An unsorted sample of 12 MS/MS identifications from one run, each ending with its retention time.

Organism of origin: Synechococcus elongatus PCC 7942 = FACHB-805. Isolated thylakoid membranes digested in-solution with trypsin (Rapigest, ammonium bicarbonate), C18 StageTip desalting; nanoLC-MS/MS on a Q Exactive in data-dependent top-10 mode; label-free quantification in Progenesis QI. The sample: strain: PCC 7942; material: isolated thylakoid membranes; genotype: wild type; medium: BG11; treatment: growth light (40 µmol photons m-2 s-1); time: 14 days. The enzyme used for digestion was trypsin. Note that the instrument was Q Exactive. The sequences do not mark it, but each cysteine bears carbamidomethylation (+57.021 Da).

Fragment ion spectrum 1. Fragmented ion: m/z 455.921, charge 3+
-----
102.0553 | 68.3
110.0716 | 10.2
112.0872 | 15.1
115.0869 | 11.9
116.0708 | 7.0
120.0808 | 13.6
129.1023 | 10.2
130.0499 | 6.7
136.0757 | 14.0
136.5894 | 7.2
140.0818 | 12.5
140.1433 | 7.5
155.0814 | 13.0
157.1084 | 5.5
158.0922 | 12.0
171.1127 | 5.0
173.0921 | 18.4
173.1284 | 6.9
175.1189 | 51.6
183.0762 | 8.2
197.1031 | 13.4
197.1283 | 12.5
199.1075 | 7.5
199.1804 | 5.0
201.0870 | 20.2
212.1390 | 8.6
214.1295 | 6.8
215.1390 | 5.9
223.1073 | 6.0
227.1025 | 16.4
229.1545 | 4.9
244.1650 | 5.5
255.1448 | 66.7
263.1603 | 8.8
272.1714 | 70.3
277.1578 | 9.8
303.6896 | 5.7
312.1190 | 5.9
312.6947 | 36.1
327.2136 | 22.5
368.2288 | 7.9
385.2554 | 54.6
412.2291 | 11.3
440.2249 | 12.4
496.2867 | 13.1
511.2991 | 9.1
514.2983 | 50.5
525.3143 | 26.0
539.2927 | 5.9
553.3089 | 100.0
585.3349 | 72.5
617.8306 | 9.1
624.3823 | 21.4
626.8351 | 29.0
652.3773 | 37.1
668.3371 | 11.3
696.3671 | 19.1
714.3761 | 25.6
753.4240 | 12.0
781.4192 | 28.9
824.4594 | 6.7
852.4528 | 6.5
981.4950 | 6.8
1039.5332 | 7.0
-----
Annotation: y1 +R at 175.1189; y2 +P at 272.1714; y2^2 at 136.5894; y3 +L at 385.2554; y4 +E at 514.2983; y5 +A at 585.3349; y6 +E at 714.3761; y9 +PEV at 1039.5332; y11^2 +GR at 626.8351; b2 +LG at 171.1127; b3 +R at 327.2136; b5 +PE at 553.3089; b5^2 at 277.1578; b6 +V at 652.3773; b7 +E at 781.4192; b8 +A at 852.4528; b9 +E at 981.4950; y1-18 at 157.1084; y1-17 at 158.0922; y2-17 at 255.1448; y3-17 at 368.2288; y4-18 at 496.2867; y6-18 at 696.3671; y11-18^2 at 617.8306; a5 at 525.3143; a6 at 624.3823; a7 at 753.4240; a8 at 824.4594; int. EA-28 at 173.0921; int. EA-18 at 183.0762; int. PE-28 at 199.1075; int. EA at 201.0870; int. GR at 214.1295; int. PE at 227.1025; int. GRPE at 440.2249; immonium E at 102.0553; immonium R-17 at 112.0872
ID: LGRPEVEAELPR
Match confidence: confident
Eluted at 38.4 min

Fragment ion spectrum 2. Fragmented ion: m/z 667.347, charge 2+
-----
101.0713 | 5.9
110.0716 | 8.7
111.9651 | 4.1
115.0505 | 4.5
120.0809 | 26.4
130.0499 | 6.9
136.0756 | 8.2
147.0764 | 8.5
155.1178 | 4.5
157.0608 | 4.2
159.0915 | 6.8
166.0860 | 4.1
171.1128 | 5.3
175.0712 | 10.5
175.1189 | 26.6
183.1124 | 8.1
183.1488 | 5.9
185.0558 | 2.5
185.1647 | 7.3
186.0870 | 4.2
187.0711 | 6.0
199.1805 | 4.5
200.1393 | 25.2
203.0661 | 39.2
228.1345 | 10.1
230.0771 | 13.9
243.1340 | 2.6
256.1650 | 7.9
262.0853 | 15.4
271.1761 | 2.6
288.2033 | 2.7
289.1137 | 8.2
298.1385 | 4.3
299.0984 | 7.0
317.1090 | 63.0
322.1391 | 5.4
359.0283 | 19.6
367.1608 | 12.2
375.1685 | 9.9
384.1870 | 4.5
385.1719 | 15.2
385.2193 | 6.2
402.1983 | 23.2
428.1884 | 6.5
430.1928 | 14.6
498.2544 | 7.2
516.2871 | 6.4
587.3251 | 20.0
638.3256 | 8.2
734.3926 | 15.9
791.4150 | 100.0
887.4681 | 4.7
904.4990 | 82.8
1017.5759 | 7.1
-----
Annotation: y1 +R at 175.1189; y2 +I at 288.2033; y4 +NN at 516.2871; y5 +A at 587.3251; y6 +F at 734.3926; y7 +G at 791.4150; y8 +L at 904.4990; y9 +I at 1017.5759; b2 +SD at 203.0661; b3 +N at 317.1090; b4 +I at 430.1928; y2-17 at 271.1761; y3-17 at 385.2193; y8-17 at 887.4681; b2-18 at 185.0558; b3-18 at 299.0984; a2 at 175.0712; a3 at 289.1137; a4 at 402.1983; int. LG at 171.1128; int. AN at 186.0870; int. NI-28 at 200.1393; int. NI at 228.1345; int. DN at 230.0771; immonium F at 120.0809
ID: SDNILGFANNIR
Match confidence: confident
Eluted at 55.3 min

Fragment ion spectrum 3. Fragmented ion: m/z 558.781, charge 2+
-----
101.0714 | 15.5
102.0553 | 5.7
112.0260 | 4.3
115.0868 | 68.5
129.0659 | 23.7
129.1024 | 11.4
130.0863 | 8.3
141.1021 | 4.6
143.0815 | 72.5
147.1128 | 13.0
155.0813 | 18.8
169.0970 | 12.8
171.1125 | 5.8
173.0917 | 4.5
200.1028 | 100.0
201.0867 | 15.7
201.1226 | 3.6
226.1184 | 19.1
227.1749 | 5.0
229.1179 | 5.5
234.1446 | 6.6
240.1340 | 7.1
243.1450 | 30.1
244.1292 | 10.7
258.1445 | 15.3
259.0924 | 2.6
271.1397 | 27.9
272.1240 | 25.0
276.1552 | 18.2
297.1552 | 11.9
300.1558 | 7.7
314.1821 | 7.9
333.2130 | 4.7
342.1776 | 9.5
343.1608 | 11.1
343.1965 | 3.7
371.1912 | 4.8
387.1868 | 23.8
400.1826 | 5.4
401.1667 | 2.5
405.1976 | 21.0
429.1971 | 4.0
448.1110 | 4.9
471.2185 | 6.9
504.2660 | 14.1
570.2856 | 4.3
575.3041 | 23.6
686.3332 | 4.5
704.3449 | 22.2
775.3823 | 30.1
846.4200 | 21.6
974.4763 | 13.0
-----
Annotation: y1 +K at 147.1128; y2 +E at 276.1552; y3 +E at 405.1976; y4 +V at 504.2660; y5 +A at 575.3041; y6 +E at 704.3449; y7 +A at 775.3823; y8 +A at 846.4200; y10 +GA at 974.4763; b2 +AA at 143.0815; b3 +G at 200.1028; b4 +A at 271.1397; b5 +A at 342.1776; y1-18 at 129.1024; y1-17 at 130.0863; y2-18 at 258.1445; y3-18 at 387.1868; y6-18 at 686.3332; a2 at 115.0868; a4 at 243.1450; a5 at 314.1821; int. AG-28 at 101.0714; int. AG at 129.0659; int. AV at 171.1125; int. AE-28 at 173.0917; int. AE at 201.0867; int. VE-28 at 201.1226; int. VE at 229.1179; int. EE at 259.0924; int. AAE at 272.1240; int. EAV at 300.1558; int. AAAE at 343.1608; int. AEAV at 371.1912; int. EAVE at 429.1971; immonium E at 102.0553
ID: AAGAAAEAVEEK
Match confidence: confident
Eluted at 23.8 min

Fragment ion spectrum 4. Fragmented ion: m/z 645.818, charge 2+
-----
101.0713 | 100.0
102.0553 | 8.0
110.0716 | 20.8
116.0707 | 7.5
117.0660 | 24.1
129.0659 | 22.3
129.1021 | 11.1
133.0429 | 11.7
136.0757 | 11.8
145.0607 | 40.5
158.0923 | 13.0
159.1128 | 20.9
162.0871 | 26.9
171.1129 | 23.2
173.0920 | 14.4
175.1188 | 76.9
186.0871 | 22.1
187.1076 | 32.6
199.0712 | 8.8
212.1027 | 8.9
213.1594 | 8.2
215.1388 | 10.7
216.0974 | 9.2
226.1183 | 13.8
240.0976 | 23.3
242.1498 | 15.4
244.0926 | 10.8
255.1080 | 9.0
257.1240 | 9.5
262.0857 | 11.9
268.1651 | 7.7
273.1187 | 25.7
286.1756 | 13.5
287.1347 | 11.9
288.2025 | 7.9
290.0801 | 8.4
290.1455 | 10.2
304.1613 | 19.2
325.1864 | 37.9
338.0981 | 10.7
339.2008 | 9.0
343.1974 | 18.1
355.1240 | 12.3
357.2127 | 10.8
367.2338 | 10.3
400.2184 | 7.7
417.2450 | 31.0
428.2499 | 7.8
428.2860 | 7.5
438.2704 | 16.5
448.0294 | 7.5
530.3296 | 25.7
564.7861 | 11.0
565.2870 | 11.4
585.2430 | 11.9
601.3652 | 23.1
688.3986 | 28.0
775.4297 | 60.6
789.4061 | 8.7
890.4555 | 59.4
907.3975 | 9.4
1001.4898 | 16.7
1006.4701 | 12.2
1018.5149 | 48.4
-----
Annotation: y1 +R at 175.1188; y2 +E at 304.1613; y3 +L at 417.2450; y4 +L at 530.3296; y5 +A at 601.3652; y6 +S at 688.3986; y7 +S at 775.4297; y8 +D at 890.4555; y9 +Q at 1018.5149; b2 +SG at 145.0607; b3 +Q at 273.1187; y1-17 at 158.0923; y2-17 at 287.1347; y3-17 at 400.2184; y9-17 at 1001.4898; y10-18^2 at 564.7861; b3-18 at 255.1080; a2 at 117.0660; int. GQ at 186.0871; int. QD-28 at 216.0974; int. QD at 244.0926; int. QQ at 257.1240; immonium Q at 101.0713; immonium E at 102.0553; y10-18^2 M+1 at 565.2870
ID: SGQQDSSALLER
Match confidence: confident
Eluted at 31.2 min

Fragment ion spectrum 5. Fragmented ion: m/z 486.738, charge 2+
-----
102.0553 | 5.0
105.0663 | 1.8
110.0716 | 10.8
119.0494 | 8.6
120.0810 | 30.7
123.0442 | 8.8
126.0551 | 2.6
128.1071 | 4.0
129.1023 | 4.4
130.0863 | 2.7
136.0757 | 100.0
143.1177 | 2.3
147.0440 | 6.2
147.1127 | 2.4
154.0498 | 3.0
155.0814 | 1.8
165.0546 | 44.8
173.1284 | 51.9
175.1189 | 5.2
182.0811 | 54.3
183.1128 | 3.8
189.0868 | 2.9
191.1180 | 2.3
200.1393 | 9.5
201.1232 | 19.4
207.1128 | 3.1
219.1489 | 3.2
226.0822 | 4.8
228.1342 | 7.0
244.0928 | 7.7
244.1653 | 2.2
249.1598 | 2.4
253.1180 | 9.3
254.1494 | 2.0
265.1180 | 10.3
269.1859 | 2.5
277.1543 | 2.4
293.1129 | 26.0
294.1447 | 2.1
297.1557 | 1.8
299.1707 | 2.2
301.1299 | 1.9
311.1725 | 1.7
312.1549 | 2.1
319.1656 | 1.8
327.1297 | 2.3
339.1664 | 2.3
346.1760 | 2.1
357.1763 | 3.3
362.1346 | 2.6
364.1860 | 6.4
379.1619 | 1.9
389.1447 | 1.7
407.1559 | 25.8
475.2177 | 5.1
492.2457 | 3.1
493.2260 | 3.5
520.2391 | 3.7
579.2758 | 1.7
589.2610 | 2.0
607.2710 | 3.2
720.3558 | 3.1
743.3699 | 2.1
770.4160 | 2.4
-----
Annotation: y1 +Y at 182.0811; y2 +A at 253.1180; b2 +SI at 201.1232; b3 +Y at 364.1860; b4 +E at 493.2260; b5 +N at 607.2710; b6 +I at 720.3558; b2-18 at 183.1128; b3-18 at 346.1760; b4-18 at 475.2177; b5-18 at 589.2610; a2 at 173.1284; a5 at 579.2758; int. NI-28 at 200.1393; int. EN-18 at 226.0822; int. NI at 228.1342; int. EN at 244.0928; int. IY-28 at 249.1598; int. YE-28 at 265.1180; int. IY at 277.1543; int. YE at 293.1129; int. NIA at 299.1707; int. ENI-18 at 339.1664; int. ENI at 357.1763; int. YEN-18 at 389.1447; int. YEN at 407.1559; int. IYEN at 520.2391; immonium E at 102.0553; immonium Y at 136.0757
ID: SIYENIAY
Match confidence: confident
Eluted at 53.8 min

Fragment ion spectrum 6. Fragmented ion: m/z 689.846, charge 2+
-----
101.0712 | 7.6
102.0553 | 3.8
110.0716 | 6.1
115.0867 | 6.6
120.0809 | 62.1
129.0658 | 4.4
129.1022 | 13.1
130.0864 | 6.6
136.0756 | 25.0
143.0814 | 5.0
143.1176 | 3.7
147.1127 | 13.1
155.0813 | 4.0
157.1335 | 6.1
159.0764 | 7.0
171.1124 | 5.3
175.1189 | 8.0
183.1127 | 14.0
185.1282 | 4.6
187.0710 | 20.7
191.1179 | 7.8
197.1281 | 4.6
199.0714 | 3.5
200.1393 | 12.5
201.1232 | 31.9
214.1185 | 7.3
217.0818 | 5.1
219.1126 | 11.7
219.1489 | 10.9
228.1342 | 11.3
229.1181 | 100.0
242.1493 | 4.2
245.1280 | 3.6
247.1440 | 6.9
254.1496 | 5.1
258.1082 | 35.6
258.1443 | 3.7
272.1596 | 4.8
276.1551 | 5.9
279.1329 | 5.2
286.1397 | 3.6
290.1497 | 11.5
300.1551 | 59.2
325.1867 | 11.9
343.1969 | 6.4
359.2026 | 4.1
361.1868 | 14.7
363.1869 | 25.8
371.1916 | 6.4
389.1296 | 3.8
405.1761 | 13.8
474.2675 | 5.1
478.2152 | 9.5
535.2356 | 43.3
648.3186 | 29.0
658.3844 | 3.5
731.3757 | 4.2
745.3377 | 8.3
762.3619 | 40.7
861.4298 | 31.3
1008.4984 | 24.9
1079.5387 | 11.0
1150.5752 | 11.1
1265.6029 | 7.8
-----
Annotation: y1 +K at 147.1127; y2 +E at 276.1551; y3 +S at 363.1869; y4 +D at 478.2152; y5 +G at 535.2356; y6 +I at 648.3186; y7 +N at 762.3619; y8 +V at 861.4298; y9 +F at 1008.4984; y10 +A at 1079.5387; y11 +A at 1150.5752; y12 +D at 1265.6029; b2 +ID at 229.1181; b3 +A at 300.1551; b4 +A at 371.1916; b7 +FVN at 731.3757; y1-18 at 129.1022; y1-17 at 130.0864; y2-18 at 258.1443; y7-17 at 745.3377; a2 at 201.1232; a3 at 272.1596; a4 at 343.1969; int. AA-28 at 115.0867; int. AA at 143.0814; int. IG-28 at 143.1176; int. DA-28 at 159.0764; int. IG at 171.1124; int. DA at 187.0710; int. AF-28 at 191.1179; int. SE-18 at 199.0714; int. NI-28 at 200.1393; int. VN at 214.1185; int. SE at 217.0818; int. AF at 219.1126; int. FV-28 at 219.1489; int. NI at 228.1342; int. FV at 247.1440; int. DAA at 258.1082; int. IGD at 286.1397; int. AAF at 290.1497; int. FVN at 361.1868; int. GDSE at 389.1296; int. DAAF at 405.1761; int. FVNI at 474.2675; immonium E at 102.0553; immonium F at 120.0809
ID: IDAAFVNIGDSEK
Match confidence: confident
Eluted at 49.2 min

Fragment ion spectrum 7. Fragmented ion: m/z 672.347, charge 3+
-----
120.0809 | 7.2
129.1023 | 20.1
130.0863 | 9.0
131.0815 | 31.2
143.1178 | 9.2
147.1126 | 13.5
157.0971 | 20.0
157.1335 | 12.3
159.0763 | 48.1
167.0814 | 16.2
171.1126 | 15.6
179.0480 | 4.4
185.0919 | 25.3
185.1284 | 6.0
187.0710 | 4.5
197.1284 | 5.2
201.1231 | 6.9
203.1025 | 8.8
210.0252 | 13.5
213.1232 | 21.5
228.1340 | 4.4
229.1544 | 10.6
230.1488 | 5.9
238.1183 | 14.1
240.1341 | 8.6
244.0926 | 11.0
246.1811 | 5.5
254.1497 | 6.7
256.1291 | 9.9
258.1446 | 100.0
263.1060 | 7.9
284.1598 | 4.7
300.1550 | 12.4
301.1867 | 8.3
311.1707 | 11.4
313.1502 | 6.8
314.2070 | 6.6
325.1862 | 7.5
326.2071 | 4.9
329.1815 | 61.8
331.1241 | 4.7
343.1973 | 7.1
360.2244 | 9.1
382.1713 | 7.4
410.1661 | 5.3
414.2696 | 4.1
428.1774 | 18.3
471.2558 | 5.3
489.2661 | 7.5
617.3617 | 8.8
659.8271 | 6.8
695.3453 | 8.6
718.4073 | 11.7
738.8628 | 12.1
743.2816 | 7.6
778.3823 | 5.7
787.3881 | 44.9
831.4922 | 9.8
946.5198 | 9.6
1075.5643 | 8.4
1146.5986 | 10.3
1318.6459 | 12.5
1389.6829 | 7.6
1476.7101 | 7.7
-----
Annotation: y1 +K at 147.1126; y2 +V at 246.1811; y3 +N at 360.2244; y4 +E at 489.2661; y5 +K at 617.3617; y6 +T at 718.4073; y7 +L at 831.4922; y8 +D at 946.5198; y9 +E at 1075.5643; y10 +A at 1146.5986; y12 +GD at 1318.6459; y12^2 at 659.8271; y13 +A at 1389.6829; y13^2 at 695.3453; y14 +S at 1476.7101; y14^2 at 738.8628; y15^2 +P at 787.3881; b2 +SA at 159.0763; b3 +V at 258.1446; b4 +A at 329.1815; y1-18 at 129.1023; y1-17 at 130.0863; y2-17 at 229.1544; y3-17 at 343.1973; y4-18 at 471.2558; y15-18^2 at 778.3823; b3-18 at 240.1341; b4-18 at 311.1707; a2 at 131.0815; a3 at 230.1488; a4 at 301.1867; int. AV-28 at 143.1178; int. PS-28 at 157.0971; int. AI-28 at 157.1335; int. PS-18 at 167.0814; int. AV at 171.1126; int. PS at 185.0919; int. AI at 185.1284; int. DA at 187.0710; int. PSA-18 at 238.1183; int. EN at 244.0926; int. PSA at 256.1291; int. PSAG at 313.1502; int. SAGD at 331.1241; int. PSAGD at 428.1774
ID: SAVAIPSAGDAEDLTKENVK
Match confidence: confident
Eluted at 43.8 min

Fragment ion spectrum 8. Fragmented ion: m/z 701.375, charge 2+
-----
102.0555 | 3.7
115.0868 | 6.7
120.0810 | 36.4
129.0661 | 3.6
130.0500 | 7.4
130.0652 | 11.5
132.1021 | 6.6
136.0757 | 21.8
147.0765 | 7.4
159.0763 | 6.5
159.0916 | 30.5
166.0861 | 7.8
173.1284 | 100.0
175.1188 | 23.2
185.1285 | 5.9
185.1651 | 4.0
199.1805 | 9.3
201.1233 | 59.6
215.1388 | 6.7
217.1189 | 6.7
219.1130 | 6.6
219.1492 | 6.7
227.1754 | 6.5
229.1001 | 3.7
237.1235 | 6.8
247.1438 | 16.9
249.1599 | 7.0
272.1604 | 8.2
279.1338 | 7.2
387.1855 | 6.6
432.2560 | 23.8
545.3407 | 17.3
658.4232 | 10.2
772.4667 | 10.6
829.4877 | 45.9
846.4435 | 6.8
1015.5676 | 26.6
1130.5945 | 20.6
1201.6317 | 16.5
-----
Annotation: y1 +R at 175.1188; y4 +GSI at 432.2560; y5 +L at 545.3407; y6 +L at 658.4232; y7 +N at 772.4667; y8 +G at 829.4877; y9 +W at 1015.5676; y10 +D at 1130.5945; y11 +A at 1201.6317; b2 +SL at 201.1233; b3 +A at 272.1604; b4 +D at 387.1855; a2 at 173.1284; int. LA at 185.1285; int. LL-28 at 199.1805; int. LL at 227.1754; immonium W at 159.0916
ID: SLADWGNLLGSIR
Match confidence: confident
Eluted at 72.5 min

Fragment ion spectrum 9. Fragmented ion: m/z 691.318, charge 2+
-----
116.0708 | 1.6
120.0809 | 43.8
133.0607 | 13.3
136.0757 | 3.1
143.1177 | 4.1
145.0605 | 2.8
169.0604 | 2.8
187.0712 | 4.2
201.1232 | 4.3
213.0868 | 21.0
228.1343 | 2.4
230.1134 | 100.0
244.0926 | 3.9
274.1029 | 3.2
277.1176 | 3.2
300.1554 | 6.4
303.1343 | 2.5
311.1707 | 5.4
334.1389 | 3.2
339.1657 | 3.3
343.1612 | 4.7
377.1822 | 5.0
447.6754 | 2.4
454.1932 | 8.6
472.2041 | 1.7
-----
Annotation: y1 +N at 133.0607; y2 +P at 230.1134; y3 +F at 377.1822; b2 +EG at 187.0712; b3 +G at 244.0926; b5 +LD at 472.2041; y2-17 at 213.0868; b2-18 at 169.0604; b4-18 at 339.1657; b5-18 at 454.1932; int. SG at 145.0605; int. LS at 201.1232; int. GGL at 228.1343; int. SGE at 274.1029; int. EF at 277.1176; int. GEF at 334.1389; int. GGLD at 343.1612; immonium F at 120.0809
ID: EGGLDLSGEFFPN
Match confidence: confident
Eluted at 74.8 min

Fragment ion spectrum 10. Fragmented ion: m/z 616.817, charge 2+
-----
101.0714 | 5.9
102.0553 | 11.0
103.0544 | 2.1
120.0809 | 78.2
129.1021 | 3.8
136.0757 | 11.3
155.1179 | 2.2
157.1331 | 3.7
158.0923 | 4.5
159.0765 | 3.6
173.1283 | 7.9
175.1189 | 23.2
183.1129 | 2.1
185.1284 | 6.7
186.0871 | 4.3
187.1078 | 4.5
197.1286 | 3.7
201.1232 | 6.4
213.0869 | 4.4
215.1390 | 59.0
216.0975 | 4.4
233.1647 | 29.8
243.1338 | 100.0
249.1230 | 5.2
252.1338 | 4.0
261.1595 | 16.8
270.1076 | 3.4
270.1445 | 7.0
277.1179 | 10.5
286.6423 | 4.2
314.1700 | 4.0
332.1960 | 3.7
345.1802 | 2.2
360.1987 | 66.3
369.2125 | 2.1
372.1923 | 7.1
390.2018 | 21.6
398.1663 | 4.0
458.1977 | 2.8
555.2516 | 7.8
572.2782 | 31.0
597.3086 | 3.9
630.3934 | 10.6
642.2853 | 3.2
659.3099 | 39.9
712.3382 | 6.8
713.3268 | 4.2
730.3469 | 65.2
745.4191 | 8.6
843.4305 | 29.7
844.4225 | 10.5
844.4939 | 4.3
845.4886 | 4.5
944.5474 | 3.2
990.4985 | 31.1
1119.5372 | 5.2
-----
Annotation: y1 +R at 175.1189; y3 +GQ at 360.1987; y5 +PD at 572.2782; y5^2 at 286.6423; y6 +S at 659.3099; y7 +A at 730.3469; y8 +L at 843.4305; y9 +F at 990.4985; y10 +E at 1119.5372; b2 +LE at 243.1338; b3 +F at 390.2018; y1-17 at 158.0923; y4-17 at 458.1977; y5-17 at 555.2516; y6-17 at 642.2853; y7-18 at 712.3382; y7-17 at 713.3268; b3-18 at 372.1923; a2 at 215.1390; int. LA-28 at 157.1331; int. AS at 159.0765; int. LA at 185.1284; int. GQ at 186.0871; int. PD at 213.0869; int. FL-28 at 233.1647; int. EF-28 at 249.1230; int. FL at 261.1595; int. PDG at 270.1076; int. EF at 277.1179; int. FLA at 332.1960; int. LASP at 369.2125; int. PDGQ at 398.1663; immonium Q at 101.0714; immonium E at 102.0553; immonium F at 120.0809
ID: LEFLASPDGQR
Match confidence: confident
Eluted at 46.1 min

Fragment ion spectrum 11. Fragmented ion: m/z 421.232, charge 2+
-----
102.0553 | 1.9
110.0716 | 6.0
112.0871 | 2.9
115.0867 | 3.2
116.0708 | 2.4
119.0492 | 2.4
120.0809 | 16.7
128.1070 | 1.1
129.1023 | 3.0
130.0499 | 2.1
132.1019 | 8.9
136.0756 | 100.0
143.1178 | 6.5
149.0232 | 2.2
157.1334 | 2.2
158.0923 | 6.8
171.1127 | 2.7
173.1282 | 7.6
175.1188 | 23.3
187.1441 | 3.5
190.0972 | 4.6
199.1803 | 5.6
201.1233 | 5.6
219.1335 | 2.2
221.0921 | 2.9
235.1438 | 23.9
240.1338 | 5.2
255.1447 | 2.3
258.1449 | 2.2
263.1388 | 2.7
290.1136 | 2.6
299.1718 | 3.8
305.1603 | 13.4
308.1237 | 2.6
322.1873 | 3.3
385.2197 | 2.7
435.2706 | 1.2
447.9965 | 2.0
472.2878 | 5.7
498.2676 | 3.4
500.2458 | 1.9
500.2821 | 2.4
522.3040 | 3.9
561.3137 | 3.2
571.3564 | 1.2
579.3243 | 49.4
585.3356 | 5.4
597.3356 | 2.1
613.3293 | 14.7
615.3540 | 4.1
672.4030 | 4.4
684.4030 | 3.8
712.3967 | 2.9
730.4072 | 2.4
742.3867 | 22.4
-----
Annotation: y1 +R at 175.1188; y2 +F at 322.1873; y3 +I at 435.2706; y4 +S at 522.3040; y5 +G at 579.3243; y6 +Y at 742.3867; b2 +VY at 263.1388; y1-17 at 158.0923; y2-17 at 305.1603; y5-18 at 561.3137; a2 at 235.1438; int. SI-28 at 173.1282; int. SI at 201.1233; int. YG at 221.0921; int. GSI-18 at 240.1338; int. GSI at 258.1449; int. YGS-18 at 290.1136; int. YGS at 308.1237; immonium R-17 at 112.0871; immonium F at 120.0809; immonium Y at 136.0756
ID: VYGSIFR
Match confidence: confident
Eluted at 41.3 min

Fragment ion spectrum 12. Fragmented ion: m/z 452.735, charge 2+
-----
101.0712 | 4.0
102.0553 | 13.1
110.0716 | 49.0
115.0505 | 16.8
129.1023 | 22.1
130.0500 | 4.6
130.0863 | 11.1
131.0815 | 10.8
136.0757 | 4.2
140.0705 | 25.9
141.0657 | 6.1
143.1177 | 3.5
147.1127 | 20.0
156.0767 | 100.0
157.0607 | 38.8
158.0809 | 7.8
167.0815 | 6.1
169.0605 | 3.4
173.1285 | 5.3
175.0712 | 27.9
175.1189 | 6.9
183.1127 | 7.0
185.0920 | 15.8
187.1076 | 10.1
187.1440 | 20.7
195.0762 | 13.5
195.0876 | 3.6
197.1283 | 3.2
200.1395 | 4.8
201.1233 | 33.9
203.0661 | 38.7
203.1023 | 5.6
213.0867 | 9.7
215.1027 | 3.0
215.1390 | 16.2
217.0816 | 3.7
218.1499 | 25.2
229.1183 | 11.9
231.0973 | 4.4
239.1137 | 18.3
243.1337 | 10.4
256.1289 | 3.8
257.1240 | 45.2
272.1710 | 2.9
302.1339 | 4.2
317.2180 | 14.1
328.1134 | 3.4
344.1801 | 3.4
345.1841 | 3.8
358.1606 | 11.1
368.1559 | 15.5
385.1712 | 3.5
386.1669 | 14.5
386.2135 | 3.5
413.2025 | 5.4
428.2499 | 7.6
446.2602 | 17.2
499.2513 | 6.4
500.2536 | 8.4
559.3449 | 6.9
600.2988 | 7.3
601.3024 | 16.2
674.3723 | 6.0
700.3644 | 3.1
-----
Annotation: y1 +K at 147.1127; y2 +A at 218.1499; y3 +V at 317.2180; y4 +E at 446.2602; y5 +I at 559.3449; y6 +D at 674.3723; b2 +ET at 231.0973; y1-18 at 129.1023; y1-17 at 130.0863; y2-18 at 200.1395; y2-17 at 201.1233; y4-18 at 428.2499; b2-18 at 213.0867; b3-18 at 328.1134; a1 at 102.0553; a2 at 203.1023; int. DIE at 358.1606
ID: ETDIEVAK
Match confidence: confident
Eluted at 25.3 min